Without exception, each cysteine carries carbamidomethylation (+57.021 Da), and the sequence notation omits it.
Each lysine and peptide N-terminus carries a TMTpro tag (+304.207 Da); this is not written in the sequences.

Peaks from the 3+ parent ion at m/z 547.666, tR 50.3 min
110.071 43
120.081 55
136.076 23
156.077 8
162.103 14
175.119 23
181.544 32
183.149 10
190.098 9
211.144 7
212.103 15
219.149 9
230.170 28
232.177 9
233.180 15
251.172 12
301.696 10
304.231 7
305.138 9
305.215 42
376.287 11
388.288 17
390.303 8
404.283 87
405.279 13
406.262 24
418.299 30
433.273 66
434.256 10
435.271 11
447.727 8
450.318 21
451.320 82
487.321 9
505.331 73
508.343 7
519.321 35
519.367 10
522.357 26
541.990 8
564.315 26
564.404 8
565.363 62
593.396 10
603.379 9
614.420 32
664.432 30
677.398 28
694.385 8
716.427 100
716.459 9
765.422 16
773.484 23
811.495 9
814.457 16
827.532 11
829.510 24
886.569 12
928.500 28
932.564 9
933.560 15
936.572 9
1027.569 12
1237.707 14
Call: VPIVNHLEFLR
Match probability: 0.99
Mods: only the fixed ones
Formula: C71[13C]7H126N18[15N]2O18
Share of listed intensity explained: 31%
From protein: E3 ubiquitin-protein ligase HUWE1 (Huwe1, Q7TMY8)
Protein positions: 2672-2682
Species: Mus musculus
Measured neutral mass: 1639.976 Da
Annotated peaks:
110.071: immonium H
120.081: immonium F
175.119: y(1)
305.215: tag ion
376.287: a(1)
404.283: b(1)
435.271: y(3)
541.990: precursor-NH3³⁺
564.315: y(4)
614.420: b(3)
677.398: y(5)
814.457: y(6)
827.532: b(5)
928.500: y(7)
1027.569: y(8)
1237.707: y(10)

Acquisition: The material is from Mus musculus. Recorded for this sample: material: cerebellum; tmt mix: wild type and Fmr1 knockout. Digestion: trypsin. These are HCD spectra acquired on Orbitrap Eclipse.